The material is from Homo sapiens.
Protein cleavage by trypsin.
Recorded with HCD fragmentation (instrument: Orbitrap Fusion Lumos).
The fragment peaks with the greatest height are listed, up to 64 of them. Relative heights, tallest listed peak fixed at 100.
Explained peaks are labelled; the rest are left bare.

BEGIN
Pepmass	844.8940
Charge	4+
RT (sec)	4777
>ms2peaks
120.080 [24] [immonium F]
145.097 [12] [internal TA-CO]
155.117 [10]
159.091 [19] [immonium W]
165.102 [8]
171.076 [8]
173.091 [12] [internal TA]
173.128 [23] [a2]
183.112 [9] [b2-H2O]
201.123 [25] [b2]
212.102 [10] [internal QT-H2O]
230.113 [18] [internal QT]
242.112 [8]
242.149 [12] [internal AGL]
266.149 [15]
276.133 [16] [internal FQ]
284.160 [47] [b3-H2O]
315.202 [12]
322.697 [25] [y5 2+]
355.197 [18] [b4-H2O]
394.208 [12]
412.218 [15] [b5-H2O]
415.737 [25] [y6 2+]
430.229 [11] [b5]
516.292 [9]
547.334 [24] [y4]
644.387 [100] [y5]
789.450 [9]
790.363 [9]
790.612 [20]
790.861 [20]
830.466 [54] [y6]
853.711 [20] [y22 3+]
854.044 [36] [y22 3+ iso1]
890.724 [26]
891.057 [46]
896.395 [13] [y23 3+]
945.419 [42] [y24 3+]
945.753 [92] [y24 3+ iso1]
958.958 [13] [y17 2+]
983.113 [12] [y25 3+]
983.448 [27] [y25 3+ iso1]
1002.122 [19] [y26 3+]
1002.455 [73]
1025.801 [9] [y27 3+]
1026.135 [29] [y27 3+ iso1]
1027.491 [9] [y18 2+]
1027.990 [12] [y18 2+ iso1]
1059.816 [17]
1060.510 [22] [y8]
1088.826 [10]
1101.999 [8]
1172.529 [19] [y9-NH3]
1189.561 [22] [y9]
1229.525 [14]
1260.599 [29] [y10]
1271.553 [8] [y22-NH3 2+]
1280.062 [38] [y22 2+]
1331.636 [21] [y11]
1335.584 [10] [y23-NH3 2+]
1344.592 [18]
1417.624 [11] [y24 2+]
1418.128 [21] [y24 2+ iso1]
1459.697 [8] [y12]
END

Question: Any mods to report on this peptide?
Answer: Yes, list carbamidomethylation on C11.

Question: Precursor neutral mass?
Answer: 3375.547 Da, where the mass equals 4 times (m/z − 1.00728).

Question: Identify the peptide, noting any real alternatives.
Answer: LSTAGLFQTDC(cam)EHADSLAQAAEDDWPPFRK - secure, 99%

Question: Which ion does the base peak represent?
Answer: The m/z 644.387 peak is y5, meaning the last 5 residues (PPFRK), charge 1+.

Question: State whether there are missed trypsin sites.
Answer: The chain stayed uncut after R29, which makes 1.